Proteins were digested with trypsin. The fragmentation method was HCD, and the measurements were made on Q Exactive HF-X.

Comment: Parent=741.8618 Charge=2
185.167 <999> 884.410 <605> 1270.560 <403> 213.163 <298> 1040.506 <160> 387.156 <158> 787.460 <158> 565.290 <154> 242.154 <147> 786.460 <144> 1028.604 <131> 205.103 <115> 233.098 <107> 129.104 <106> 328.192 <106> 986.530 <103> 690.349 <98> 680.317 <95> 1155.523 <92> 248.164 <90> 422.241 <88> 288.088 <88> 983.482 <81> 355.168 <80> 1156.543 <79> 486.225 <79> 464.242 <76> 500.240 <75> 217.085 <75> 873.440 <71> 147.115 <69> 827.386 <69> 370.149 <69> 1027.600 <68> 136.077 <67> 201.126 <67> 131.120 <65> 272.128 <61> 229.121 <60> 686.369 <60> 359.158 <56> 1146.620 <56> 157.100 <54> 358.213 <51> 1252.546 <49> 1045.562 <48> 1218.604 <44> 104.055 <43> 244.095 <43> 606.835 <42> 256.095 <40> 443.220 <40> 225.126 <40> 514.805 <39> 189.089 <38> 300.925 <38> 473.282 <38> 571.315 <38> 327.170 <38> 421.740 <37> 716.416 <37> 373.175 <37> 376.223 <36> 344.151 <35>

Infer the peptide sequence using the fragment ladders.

The precursor is at m/z 741.8618, its charge is 2+, and its neutral mass is 1481.709 Da.

y series (read from the C-terminus; start 19.018, water plus a proton):
y1 147.115: +128.097 = K
y2 248.164: +101.049 = T
y4 464.242: +216.078 = tentatively D + T, or E + S, order unknown
y5 565.290: +101.048 = T
y6 680.317: +115.027 = D
y7 827.386: +147.069 = F
y8 884.410: +57.024 = G
y9 983.482: +99.072 = V
y10 1040.506: +57.024 = G
y11 1155.523: +115.017 = D
y12 1270.560: +115.037 = D
From the final y ion to the whole peptide (MH+): 212.16 = tentatively L/I + V, order unknown

b ladder, read from the N-terminal end, beginning with a proton (1.007):
b2 213.163: +212.156 = tentatively L/I + V, order unknown
b3 328.192: +115.029 = D
b4 443.220: +115.028 = D
b5 500.240: +57.020 = G

What the steps support is (212.156 Da)DDGVGFDT(216.078 Da)TK; they leave the rest open.

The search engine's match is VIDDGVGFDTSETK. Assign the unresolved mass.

The gap of 212.156 is VI, calculated 212.152.
The gap of 216.078 is SE, calculated 216.075.
Total: 1481.689 Da calculated, 1481.709 Da from the precursor.

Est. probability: 99%
Assigned peaks:
129.10,y1-H2O
147.12,y1
157.10,internal GV
185.17,a2
189.09,internal TS
201.13,internal ID-CO
213.16,b2
217.09,internal DT
229.12,internal ID
248.16,y2
272.13,internal DGV
288.09,internal DDG
328.19,b3
344.15,internal IDD
387.16,internal DDGV
443.22,b4
464.24,y4
500.24,b5
565.29,y5
680.32,y6
827.39,y7
884.41,y8
983.48,y9
1040.51,y10
1155.52,y11
1252.55,y12-H2O
1270.56,y12